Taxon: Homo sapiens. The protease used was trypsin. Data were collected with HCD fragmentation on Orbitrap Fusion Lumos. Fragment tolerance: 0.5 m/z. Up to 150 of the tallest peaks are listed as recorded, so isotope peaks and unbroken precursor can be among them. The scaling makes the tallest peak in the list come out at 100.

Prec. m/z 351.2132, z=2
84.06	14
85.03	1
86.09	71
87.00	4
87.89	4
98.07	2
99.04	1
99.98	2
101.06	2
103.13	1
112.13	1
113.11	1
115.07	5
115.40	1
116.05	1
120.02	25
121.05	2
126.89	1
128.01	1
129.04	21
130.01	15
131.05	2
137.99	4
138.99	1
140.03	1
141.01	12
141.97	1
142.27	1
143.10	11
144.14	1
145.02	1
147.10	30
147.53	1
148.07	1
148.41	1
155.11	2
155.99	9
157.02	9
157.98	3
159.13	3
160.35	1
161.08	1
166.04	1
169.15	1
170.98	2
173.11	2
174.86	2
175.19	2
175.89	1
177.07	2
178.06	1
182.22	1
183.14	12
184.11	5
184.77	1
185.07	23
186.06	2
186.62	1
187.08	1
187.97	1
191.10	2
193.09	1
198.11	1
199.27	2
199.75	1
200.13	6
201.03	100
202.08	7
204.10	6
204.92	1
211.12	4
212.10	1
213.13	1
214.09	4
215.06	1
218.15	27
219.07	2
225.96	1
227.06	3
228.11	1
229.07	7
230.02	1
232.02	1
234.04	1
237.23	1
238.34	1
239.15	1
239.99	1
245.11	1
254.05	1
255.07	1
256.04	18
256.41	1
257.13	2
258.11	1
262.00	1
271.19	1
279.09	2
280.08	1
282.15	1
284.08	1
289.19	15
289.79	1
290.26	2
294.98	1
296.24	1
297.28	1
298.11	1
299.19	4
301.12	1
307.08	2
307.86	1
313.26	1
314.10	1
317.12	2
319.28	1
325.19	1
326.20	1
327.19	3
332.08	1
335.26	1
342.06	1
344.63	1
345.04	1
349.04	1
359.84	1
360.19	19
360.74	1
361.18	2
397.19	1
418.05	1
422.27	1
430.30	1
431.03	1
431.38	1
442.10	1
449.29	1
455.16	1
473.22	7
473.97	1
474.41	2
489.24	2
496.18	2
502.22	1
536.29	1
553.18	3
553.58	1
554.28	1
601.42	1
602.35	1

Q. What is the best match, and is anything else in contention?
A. DLLAAAK 0.85; else EAAILGK 0.10

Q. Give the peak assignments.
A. a2 = 201.03 | imm(L/I) = 86.09 | y1 = 147.10 | y2 = 218.15 | y1-H2O = 129.04 | y4 = 360.19 | y3 = 289.19 | b2 = 229.07 | y5 = 473.22 | y2-H2O = 200.13 | b2-H2O = 211.12

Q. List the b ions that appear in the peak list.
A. b2.

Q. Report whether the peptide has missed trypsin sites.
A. Count: 0.